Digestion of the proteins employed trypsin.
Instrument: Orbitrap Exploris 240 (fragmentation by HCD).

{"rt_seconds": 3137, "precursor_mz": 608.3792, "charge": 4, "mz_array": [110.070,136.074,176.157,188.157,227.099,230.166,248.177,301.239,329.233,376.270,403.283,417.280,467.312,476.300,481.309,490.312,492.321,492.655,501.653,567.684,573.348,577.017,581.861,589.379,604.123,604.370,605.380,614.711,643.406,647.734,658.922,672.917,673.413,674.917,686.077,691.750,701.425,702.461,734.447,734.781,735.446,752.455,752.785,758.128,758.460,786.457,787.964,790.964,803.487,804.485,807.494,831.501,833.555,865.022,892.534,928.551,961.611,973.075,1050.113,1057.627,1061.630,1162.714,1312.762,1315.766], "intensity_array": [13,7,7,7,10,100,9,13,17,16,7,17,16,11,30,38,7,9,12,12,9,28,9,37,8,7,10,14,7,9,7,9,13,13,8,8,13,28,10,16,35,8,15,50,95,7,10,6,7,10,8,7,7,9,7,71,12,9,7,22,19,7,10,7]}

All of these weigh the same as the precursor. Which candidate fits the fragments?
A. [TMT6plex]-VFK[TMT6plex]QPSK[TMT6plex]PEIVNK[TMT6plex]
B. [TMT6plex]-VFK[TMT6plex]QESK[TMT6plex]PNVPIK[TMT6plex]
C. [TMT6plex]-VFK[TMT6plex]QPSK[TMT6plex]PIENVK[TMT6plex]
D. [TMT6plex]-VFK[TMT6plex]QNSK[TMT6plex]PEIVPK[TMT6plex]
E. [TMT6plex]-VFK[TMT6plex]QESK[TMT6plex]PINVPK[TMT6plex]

The answer is [TMT6plex]-VFK[TMT6plex]QPSK[TMT6plex]PEIVNK[TMT6plex], option A. Number of matched b and y ions: 21 for A, 9 for B, 16 for C, 11 for D and 9 for E.

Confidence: 99%
Assigned peaks: 376.270 [y1]; 490.312 [y2]; 589.379 [y3]; 702.461 [y4]; 831.501 [y5]; 928.551 [y6]; 643.406 [y7 2+]; 735.446 [y9 2+]; 701.425 [y12 3+]; 329.233 [b1]; 476.300 [b2]; 833.555 [b3]; 417.280 [b3 2+]; 961.611 [b4]; 481.309 [b4 2+]; 573.348 [b6 2+]; 501.653 [b7 3+]; 865.022 [b9 2+]; 577.017 [b9 3+]; 614.711 [b10 3+]; 647.734 [b11 3+]; 790.964 [y10-NH3 2+]; 301.239 [a1]; 604.123 [precursor-NH3 4+]; 227.099 [int(PE)]; 230.166 [cleaved tag]; 604.370 [precursor-NH3 4+ iso1]